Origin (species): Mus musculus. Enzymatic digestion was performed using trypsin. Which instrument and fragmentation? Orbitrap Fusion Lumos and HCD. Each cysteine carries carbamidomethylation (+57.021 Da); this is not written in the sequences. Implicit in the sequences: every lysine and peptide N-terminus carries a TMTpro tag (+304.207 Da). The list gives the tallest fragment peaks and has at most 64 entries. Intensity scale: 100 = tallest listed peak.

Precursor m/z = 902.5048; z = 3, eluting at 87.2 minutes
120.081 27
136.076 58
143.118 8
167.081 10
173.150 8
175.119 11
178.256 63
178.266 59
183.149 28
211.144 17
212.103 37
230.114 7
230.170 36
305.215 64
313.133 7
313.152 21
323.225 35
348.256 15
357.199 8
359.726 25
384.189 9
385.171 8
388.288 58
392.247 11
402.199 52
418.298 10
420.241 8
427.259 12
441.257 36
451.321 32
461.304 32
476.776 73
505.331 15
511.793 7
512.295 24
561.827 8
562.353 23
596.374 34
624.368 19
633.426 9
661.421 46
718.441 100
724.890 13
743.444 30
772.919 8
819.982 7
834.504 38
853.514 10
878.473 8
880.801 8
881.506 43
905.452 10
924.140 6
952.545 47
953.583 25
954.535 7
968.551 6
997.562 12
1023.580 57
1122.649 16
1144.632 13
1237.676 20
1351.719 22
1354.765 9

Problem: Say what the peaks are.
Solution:
  718.44 b(5)
  305.22 intact tag
  136.08 imm. Y
  1023.58 b(8)
  402.20 y(4)
  952.55 b(7)
  661.42 b(4)
  881.51 b(6)
  834.50 y(5)
  743.44 int(FYK)
  120.08 imm. F
  953.58 int(PIFYK)
  562.35 b(3)
  1351.72 b(11)
  313.15 int(PNT)
  1237.68 b(10)
  1122.65 b(9)
  505.33 b(2)
  1144.63 y(7)
  997.56 y(6)
  392.25 b(1)
  853.51 a(6)
  384.19 y(4)-H2O
  1354.77 y(9)
  633.43 a(4)
  385.17 y(4)-NH3

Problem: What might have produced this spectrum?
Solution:
#1 SLGVGYAAVDNPIFYKPNTA (0.99)

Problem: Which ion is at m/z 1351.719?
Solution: m/z 1351.719 is b(11): the first 11 residues (SLGVGYAAVDN), charge 1+.

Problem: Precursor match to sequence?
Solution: We calculate m/z 902.4980, so the error is +7.5 ppm.

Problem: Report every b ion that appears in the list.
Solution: b1, b2, b3, b4, b5, b6, b7, b8, b9, b10 and b11.

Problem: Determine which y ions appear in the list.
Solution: y4, y5, y6, y7 and y9.